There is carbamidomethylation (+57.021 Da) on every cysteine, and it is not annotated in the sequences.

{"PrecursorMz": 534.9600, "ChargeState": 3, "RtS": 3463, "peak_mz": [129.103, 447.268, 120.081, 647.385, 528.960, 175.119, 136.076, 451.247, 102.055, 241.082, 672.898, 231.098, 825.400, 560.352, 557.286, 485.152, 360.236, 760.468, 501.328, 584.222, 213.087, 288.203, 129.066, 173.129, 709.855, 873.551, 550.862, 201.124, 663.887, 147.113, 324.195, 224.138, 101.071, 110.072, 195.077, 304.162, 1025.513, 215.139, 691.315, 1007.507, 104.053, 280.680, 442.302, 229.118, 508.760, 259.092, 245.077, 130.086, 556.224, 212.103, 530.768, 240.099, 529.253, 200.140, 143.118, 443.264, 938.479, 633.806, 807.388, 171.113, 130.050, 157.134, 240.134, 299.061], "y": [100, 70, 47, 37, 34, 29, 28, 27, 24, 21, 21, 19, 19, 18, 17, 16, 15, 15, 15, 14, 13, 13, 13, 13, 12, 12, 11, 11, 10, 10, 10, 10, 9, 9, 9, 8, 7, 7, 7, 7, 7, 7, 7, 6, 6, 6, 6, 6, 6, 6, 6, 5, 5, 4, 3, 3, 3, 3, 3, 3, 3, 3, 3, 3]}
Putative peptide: EEEDVKLLSISGKR, 99%
Mods: none | Molecular formula: C68H119N19O25 | Matched intensity: 53% | Source protein: Nucleophosmin (NPM1, P06748) | Position in protein: 129-142
Annotation: 447.268 = y4, 647.385 = y6, 528.960 = p-18^3+, 175.119 = y1, 102.055 = a1, 241.082 = b2-18, 672.898 = y12^2+, 231.098 = a2, 825.400 = b7-18, 560.352 = y5, 485.152 = b4-18, 360.236 = y3, 760.468 = y7, 501.328 = y9^2+, 584.222 = b5-18, 173.129 = internal-LS-28, 873.551 = y8, 550.862 = y10^2+, 201.124 = internal-LS, 663.887 = y12-18^2+, 324.195 = y6^2+, 224.138 = y4^2+, 1025.513 = b9-18, 280.680 = y5^2+, 442.302 = internal-KLLS, 259.092 = b2, 245.077 = internal-ED, 938.479 = b8-18

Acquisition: Source organism: Homo sapiens. Sample conditions: strain: K562; material: nuclear fraction; extract: total protein; method: nanoLC-MS/MS Q Exactive Plus, data-dependent. The peptide ions were fragmented by HCD.